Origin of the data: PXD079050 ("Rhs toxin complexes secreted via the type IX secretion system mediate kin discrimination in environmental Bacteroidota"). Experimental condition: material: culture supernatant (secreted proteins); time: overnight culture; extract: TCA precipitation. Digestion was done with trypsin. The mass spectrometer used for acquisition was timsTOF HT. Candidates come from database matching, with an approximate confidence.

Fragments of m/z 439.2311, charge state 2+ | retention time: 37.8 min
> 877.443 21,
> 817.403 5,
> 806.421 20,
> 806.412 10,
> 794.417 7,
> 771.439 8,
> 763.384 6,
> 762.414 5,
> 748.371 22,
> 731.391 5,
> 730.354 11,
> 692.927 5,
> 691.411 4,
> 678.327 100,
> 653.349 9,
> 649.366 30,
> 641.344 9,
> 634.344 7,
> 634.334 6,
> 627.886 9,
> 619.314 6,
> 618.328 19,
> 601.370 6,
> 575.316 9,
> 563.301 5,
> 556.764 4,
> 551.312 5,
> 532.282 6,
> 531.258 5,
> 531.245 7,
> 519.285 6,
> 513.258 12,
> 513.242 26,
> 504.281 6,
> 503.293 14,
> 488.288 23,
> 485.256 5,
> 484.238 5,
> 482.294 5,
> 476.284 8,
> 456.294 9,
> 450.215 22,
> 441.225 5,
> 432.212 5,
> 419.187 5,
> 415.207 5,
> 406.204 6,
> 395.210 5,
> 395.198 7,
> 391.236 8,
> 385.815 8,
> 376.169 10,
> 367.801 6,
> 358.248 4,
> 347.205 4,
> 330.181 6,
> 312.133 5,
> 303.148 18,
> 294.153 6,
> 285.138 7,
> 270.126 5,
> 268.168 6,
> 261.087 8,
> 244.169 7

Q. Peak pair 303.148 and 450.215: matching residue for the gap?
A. A difference of 147.067 is observed; it matches phenylalanine (F), residue mass 147.068.

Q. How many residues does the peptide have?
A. 7 residues in total.

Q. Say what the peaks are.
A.
| m/z | ion |
|---|---|
| 678.327 | y5+ |
| 450.215 | y3+ |
| 806.421 | y6+ |
| 303.148 | y2+ |
| 575.316 | b5+ |
| 395.198 | y6-NH3++ |
| 285.138 | y2-H2O+ |
| 504.281 | int(KDIF) |
| 563.301 | y4+ |

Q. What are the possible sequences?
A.
  AKDIFHF 98%

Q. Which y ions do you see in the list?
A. y2, y3, y4, y5 and y6.

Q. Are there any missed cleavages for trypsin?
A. missed=1; after K2.